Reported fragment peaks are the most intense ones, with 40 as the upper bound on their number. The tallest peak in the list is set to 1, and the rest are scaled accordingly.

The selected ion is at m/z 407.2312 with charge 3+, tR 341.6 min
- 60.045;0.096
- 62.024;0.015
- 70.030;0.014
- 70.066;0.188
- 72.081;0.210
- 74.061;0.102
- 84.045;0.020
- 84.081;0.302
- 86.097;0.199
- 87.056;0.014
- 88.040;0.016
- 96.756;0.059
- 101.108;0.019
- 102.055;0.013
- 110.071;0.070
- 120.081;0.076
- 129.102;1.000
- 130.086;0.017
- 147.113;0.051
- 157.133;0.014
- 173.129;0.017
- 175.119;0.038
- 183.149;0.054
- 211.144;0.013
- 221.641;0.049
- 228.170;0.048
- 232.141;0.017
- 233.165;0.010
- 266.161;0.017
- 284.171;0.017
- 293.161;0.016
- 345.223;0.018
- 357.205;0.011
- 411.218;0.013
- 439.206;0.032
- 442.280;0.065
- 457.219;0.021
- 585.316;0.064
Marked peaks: y1 at 175.12 | y2 at 232.14 | y3 at 345.22 | y4 at 442.28 | y4(2+) at 221.64 | b2 at 228.17 | b2-NH3 at 211.14 | a1 at 101.11 | Imm-S at 60.05 | Imm-P at 70.07 | Imm-V at 72.08 | Imm-T at 74.06 | Imm-K-NH3 at 84.08 | Imm-L/I at 86.10 | Imm-F at 120.08
Ranked matches:
1. KVGFTGSTPIGR, probability 90%
Chemical formula: C54H90N16O16
Error: -0.2 ppm
Cleavages seen: 5 of 11
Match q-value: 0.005
Order not fixed by the main ion series: K1-V2, G3-T8

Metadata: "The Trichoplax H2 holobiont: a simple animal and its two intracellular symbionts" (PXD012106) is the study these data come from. Taxon: Trichoplax sp. H2. Conditions of this sample: material: whole animals. Digest: trypsin. Spectra were recorded on Q Exactive using HCD fragmentation.